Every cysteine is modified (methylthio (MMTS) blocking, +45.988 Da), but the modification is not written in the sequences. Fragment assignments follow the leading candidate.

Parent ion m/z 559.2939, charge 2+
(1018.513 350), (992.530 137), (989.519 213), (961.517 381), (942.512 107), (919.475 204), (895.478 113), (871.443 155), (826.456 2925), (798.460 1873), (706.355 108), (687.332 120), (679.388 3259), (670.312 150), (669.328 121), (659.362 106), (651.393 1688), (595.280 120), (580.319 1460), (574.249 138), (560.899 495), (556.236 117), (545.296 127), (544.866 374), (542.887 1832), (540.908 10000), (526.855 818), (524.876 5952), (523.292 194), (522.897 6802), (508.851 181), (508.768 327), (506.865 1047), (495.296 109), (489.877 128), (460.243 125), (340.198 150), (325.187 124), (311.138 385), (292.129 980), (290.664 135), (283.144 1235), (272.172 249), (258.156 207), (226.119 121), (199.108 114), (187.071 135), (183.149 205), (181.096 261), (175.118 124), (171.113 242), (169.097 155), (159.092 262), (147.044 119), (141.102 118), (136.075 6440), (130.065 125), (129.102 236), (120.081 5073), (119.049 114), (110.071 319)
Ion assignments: 679.388 -> y5 | 340.198 -> y5²⁺ | 826.456 -> y6 | 989.519 -> y7 | 292.129 -> b2 | 129.102 -> y1-H2O | 120.081 -> imm. F | 136.075 -> imm. Y
Proposed sequence: QYFTRM(ox)KK (0.90)
Modified residues: oxidation on M6; Formula: C50H80N14O13S; Cleavages seen: 3 of 7; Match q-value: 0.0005

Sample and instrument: Proteins were proteolysed with trypsin. Tandem mass spectra were obtained on Orbitrap Exploris 480 by means of HCD fragmentation.